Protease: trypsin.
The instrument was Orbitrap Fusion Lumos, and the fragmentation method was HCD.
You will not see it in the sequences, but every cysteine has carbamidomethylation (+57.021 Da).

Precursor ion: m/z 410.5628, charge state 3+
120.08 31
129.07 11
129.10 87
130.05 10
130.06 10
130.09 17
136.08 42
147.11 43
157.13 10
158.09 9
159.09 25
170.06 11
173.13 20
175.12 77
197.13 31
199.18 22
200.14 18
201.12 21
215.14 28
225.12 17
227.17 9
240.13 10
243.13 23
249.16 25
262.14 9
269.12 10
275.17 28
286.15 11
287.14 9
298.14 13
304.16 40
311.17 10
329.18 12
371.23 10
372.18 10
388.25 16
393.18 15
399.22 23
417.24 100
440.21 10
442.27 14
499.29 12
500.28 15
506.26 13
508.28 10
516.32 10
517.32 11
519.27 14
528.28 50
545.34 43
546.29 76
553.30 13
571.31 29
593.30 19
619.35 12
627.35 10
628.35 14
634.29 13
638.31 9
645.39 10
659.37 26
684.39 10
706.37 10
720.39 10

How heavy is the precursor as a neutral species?
Mass (neutral) 1228.667 Da, computed as (m/z − 1.00728) × 3.

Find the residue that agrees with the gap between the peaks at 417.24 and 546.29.
The gap comes to 129.05. The residue that fits is glutamate (E), residue mass 129.04.

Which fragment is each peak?
- 158.09: y1-NH3+
- 175.12: y1+
- 200.14: b2+
- 287.14: y2-NH3+
- 304.16: y2+
- 311.17: b3-H2O+
- 329.18: b3+
- 371.23: internal KEL
- 372.18: internal ELE
- 417.24: y3+
- 442.27: b4+
- 528.28: y4-H2O+
- 546.29: y4+
- 553.30: b5-H2O+
- 571.31: b5+
- 659.37: y5+
- 684.39: b6+

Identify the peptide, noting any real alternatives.
#1 AKELELELER (prob. 99%)

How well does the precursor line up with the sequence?
The theoretical m/z is 410.5627, which gives an error of +0.2 ppm.

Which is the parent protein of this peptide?
WIT1/2 N-terminal helical bundle domain-containing protein (AXX17_At2g28560, A0A178VW20), residues 95 to 104 (other genes whose proteins hold it: 2).

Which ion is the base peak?
The identity of the m/z 417.24 peak is y3+: the last 3 residues (LER), charge 1+.

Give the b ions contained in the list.
b2, b3, b4, b5 and b6.